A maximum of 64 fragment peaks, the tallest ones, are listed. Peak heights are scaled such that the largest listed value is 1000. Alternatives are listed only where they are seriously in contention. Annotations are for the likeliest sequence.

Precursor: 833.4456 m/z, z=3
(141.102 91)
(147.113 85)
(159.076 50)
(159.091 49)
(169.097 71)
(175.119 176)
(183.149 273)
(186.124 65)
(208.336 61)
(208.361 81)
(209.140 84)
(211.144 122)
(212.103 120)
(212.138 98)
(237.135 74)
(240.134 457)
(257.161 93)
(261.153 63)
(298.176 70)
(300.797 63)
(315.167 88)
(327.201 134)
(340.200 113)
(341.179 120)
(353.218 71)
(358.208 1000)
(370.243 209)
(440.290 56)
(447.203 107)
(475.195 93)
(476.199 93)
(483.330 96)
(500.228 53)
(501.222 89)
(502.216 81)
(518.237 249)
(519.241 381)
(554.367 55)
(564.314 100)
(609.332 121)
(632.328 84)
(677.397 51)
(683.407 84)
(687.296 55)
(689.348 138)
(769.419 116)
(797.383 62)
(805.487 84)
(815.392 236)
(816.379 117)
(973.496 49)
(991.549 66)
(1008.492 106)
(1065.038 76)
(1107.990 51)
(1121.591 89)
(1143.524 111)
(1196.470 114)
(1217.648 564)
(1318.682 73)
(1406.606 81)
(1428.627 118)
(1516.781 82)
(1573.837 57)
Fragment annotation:
ion	m/z
y1	175.119
y4	564.314
y5	677.397
y6	805.487
y8	991.549
y10	1217.648
y10^2	609.332
y11	1318.682
y13	1516.781
y14	1573.837
y19^2	1008.492
y20^2	1065.038
y21^2	1121.591
b2	257.161
b3	370.243
b4	483.330
b5	554.367
b6	683.407
b2-NH3	240.134
b3-NH3	353.218
b13-H2O^2	632.328
internal ADK	315.167
Peptide: AK(cam)IIAEGANGPTTPEADKIFLER, speculative, 35%; alternatively (cam)-AKIIAEGANGPTTPEADKIFLER, speculative, 35%
The fragments leave the site open.
Observed mass: 2497.315 Da

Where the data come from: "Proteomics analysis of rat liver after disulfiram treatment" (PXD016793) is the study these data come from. The sample is from Rattus norvegicus. Sample details: strain: Sprague-Dawley; material: liver; treatment: disulfiram; dose: 100 mg/kg body weight; medium: standard diet; time: 12 weeks. Digestion of the proteins employed trypsin. Instrument: Q Exactive, HCD.